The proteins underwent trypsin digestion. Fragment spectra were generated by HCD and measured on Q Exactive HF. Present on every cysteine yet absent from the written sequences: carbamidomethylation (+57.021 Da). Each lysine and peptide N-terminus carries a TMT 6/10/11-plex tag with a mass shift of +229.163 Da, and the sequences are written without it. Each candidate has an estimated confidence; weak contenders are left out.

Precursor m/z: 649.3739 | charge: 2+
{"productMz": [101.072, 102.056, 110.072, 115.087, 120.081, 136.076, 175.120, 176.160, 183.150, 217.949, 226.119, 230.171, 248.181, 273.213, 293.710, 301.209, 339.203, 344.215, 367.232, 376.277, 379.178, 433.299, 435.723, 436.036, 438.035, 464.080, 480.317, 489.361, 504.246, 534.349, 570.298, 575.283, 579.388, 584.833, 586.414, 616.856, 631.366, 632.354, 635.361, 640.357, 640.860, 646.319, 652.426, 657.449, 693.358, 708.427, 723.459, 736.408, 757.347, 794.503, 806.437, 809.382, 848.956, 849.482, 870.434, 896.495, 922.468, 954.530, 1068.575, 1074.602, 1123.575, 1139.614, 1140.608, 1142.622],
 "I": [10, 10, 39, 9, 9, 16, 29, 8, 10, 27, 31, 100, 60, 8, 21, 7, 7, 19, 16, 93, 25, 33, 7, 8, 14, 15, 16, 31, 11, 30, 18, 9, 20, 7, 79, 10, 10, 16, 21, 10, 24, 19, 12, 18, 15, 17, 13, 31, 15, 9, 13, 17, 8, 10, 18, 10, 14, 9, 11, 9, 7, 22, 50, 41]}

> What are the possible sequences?
#1 NCAAYLK (99%)

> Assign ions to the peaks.
376.277 -> y1 +K, 489.361 -> y2 +L, 652.426 -> y3 +Y, 723.459 -> y4 +A, 794.503 -> y5 +A, 954.530 -> y6 +C, 344.215 -> b1 +N, 504.246 -> b2 +C, 575.283 -> b3 +A, 646.319 -> b4 +A, 809.382 -> b5 +Y, 922.468 -> b6 +L, 640.860 -> precursor-NH3 2+, 136.076 -> Y immonium, 230.171 -> tag ion